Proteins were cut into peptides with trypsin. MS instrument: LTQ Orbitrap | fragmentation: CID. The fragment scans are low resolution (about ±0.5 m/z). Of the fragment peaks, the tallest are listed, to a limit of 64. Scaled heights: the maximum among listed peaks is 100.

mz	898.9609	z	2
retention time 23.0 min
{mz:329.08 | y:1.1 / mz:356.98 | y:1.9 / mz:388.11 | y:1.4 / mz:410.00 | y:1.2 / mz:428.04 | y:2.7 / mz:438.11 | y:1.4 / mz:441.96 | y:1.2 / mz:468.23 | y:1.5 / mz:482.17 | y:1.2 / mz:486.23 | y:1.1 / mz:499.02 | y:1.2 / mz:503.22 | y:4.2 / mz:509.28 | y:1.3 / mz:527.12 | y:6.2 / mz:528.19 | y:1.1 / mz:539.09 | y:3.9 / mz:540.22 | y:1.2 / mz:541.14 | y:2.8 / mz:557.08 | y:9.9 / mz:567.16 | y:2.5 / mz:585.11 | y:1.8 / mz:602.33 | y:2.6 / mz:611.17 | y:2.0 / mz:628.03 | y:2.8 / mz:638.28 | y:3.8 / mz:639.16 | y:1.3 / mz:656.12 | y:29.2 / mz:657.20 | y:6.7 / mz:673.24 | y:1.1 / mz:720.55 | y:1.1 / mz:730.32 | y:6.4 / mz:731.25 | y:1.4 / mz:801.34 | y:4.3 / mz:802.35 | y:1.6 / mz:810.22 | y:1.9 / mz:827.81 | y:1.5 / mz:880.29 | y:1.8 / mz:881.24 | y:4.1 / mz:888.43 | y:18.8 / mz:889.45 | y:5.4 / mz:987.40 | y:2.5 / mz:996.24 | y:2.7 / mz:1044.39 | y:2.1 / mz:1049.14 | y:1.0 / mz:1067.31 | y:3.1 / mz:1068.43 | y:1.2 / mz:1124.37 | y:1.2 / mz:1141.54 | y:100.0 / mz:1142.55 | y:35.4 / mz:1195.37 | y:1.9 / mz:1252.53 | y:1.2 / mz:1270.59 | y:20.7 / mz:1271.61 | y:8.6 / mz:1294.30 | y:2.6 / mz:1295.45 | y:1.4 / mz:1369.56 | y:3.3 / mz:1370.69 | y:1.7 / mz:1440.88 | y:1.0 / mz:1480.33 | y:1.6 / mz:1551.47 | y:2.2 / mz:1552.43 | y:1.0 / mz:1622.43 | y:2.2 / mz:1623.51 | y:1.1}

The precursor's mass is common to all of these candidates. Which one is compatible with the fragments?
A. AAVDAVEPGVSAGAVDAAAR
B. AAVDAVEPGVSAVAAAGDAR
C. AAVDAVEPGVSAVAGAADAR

The answer is A, AAVDAVEPGVSAGAVDAAAR.

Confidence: 0.99
Annotation: 428.04 is b5, 503.22 is y5, 527.12 is b6, 528.19 is b6 iso1, 602.33 is y6, 628.03 is a7, 638.28 is b7-18, 639.16 is b7-18 iso1, 656.12 is b7, 657.20 is b7 iso1, 730.32 is y8, 731.25 is y8 iso1, 801.34 is y9, 802.35 is y9 iso1, 881.24 is a10, 888.43 is y10, 889.45 is y10 iso1, 987.40 is y11, 996.24 is b11, 1044.39 is y12, 1067.31 is b12, 1068.43 is b12 iso1, 1141.54 is y13, 1142.55 is y13 iso1, 1270.59 is y14, 1271.61 is y14 iso1, 1294.30 is b15, 1295.45 is b15 iso1, 1369.56 is y15, 1370.69 is y15 iso1, 1551.47 is b18, 1552.43 is b18 iso1